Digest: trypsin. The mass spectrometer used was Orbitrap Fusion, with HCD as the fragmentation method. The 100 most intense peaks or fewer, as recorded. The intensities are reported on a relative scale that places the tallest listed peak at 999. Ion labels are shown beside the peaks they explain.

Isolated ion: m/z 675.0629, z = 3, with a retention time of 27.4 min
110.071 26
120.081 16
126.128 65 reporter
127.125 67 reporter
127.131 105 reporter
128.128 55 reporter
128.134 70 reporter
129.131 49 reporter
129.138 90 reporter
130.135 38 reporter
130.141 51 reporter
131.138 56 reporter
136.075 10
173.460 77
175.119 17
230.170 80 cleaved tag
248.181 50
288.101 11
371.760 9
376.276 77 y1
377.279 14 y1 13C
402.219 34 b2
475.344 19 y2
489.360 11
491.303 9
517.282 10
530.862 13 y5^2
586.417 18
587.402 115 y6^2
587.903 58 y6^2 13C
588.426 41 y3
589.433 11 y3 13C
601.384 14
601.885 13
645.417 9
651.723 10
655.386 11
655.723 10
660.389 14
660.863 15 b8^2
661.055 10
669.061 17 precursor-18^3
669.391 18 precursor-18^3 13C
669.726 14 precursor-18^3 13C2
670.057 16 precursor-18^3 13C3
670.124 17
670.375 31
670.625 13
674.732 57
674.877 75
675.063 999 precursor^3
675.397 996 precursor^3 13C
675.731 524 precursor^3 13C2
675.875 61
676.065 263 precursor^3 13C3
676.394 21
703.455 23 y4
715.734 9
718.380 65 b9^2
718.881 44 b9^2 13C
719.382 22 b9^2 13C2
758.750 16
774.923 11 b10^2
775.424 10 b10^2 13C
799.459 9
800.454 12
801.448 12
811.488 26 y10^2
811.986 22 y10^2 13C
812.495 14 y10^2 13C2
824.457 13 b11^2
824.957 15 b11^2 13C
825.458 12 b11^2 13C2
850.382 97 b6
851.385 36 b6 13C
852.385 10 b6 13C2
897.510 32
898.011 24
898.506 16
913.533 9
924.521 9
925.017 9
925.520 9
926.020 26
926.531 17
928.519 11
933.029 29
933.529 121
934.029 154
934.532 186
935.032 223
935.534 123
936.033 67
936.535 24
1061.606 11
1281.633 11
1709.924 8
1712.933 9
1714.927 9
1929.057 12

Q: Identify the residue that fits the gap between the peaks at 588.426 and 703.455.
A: Subtraction gives 115.029, which matches the residue mass of aspartate (D) (115.027).

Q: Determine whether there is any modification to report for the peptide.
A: Yes. Reportable: a TMT 6/10/11-plex tag on the N-terminus, deamidation on N2, a TMT 6/10/11-plex tag on K8 and a TMT 6/10/11-plex tag on K12.

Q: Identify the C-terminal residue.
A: Residue: lysine (K).

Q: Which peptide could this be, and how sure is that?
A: [TMT6plex]-GN[Deamidated]TTMDIK[TMT6plex]DLVK[TMT6plex]
Posterior probability: 0.98
Alternatives: none in contention

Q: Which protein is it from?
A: Calcium-binding tyrosine phosphorylation-regulated protein (CABYR, O75952), residues 49 to 60.